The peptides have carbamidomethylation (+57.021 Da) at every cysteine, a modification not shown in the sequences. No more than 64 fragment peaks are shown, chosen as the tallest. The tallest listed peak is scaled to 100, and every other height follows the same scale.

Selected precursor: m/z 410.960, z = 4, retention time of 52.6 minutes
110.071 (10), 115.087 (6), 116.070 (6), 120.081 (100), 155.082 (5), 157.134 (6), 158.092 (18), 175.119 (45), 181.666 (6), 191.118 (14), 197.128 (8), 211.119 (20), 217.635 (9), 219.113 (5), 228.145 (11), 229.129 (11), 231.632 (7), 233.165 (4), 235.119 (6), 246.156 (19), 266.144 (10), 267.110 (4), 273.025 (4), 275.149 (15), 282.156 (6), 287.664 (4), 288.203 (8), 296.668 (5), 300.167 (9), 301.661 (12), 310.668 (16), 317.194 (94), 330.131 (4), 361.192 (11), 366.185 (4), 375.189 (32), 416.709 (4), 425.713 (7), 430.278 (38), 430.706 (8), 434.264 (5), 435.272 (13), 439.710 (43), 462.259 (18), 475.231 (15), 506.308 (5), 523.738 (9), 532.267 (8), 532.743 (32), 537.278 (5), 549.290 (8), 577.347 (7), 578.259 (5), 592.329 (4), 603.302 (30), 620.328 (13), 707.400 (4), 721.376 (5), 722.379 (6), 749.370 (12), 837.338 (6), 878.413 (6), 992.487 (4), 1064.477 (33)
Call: ARPHSAEEADFLAAR
Conf.: almost certain, 99%
Formula: C70H109N23O23
Calculated mass: 1639.8067 Da
Bond coverage: 12 of 14
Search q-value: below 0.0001
Taxon: Mycobacterium tuberculosis
Stretches of unproven order: A1-R2, P3-H4
Ions assigned: 110.07: H immonium | 120.08: F immonium | 158.09: y1-NH3+ | 175.12: y1+ | 211.12: b2-NH3+ | 228.15: b2+ | 229.13: y2-NH3+ | 231.63: b4++ | 235.12: int PH | 246.16: y2+ | 266.14: b5-H2O++ | 275.15: b5++ | 300.17: y3-NH3+ | 301.66: b6-H2O++ | 310.67: b6++ | 317.19: y3+ | 330.13: int AEE | 366.19: b7-H2O++ | 375.19: b7++ | 430.28: y4+ | 430.71: b8-H2O++ | 434.26: a4+ | 439.71: b8++ | 462.26: b4+ | 475.23: b9++ | 523.74: b10-H2O++ | 532.27: b5-NH3+ | 532.74: b10++ | 549.29: b5+ | 577.35: y5+ | 592.33: a6+ | 603.30: b6-NH3+ | 620.33: b6+ | 721.38: a7+ | 749.37: b7+ | 878.41: b8+ | 1064.48: b10+

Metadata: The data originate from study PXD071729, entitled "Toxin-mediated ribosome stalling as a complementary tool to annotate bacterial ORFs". Material from Mycobacterium tuberculosis H37Rv was analysed. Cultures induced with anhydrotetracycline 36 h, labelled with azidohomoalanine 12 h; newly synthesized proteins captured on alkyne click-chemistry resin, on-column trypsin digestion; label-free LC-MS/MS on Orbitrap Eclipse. Proteins were digested with trypsin. Mass spectrometer: Orbitrap Eclipse.